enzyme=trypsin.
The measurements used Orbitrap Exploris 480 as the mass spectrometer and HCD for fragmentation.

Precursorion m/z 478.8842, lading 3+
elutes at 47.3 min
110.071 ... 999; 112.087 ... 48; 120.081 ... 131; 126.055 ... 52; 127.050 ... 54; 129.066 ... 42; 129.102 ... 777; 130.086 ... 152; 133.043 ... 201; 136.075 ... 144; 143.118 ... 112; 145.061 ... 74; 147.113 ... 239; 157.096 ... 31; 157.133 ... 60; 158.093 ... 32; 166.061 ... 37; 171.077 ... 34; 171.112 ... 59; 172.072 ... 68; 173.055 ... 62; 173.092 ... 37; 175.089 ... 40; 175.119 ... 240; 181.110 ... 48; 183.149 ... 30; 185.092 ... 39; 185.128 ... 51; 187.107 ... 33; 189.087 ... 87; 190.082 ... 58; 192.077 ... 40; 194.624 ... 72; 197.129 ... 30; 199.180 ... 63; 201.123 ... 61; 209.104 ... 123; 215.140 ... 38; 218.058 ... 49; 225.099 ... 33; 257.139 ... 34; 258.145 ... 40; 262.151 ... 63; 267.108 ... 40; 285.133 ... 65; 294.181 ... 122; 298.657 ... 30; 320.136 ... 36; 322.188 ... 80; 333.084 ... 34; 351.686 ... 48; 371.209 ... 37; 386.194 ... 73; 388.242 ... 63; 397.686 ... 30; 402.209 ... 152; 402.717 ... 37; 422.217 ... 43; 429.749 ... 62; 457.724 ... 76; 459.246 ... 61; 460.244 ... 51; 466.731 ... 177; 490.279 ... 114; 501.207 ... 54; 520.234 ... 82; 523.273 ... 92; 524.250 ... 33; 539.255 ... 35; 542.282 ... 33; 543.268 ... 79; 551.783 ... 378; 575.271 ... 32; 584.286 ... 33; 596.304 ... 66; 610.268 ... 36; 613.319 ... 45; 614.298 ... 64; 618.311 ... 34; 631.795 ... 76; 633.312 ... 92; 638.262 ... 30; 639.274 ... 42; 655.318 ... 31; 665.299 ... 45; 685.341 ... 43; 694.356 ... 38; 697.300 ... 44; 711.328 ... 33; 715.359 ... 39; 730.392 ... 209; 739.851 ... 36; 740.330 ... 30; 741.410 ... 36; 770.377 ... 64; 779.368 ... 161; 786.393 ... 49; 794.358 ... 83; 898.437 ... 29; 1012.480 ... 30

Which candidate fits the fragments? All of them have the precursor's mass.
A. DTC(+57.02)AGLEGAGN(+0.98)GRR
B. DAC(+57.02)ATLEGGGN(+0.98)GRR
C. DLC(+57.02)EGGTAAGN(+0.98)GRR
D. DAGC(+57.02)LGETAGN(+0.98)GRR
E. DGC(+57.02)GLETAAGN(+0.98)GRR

Answer: E
Ion types: b and y; matched: 3 for A, 3 for B, 5 for C, 3 for D and 11 for E.

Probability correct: 0.98
Ion assignments:
* 175.119 = y1
* 388.242 = y3
* 194.624 = y3++
* 351.686 = y7++
* 402.209 = y8++
* 466.731 = y9++
* 523.273 = y10++
* 551.783 = y11++
* 631.795 = y12++
* 173.055 = b2
* 333.084 = b3
* 158.093 = y1-NH3
* 543.268 = y5-NH3
* 614.298 = y6-NH3
* 685.341 = y7-NH3
* 457.724 = y9-H2O++
* 145.061 = a2
* 112.087 = immonium R-NH3
* 133.043 = immonium C(cam)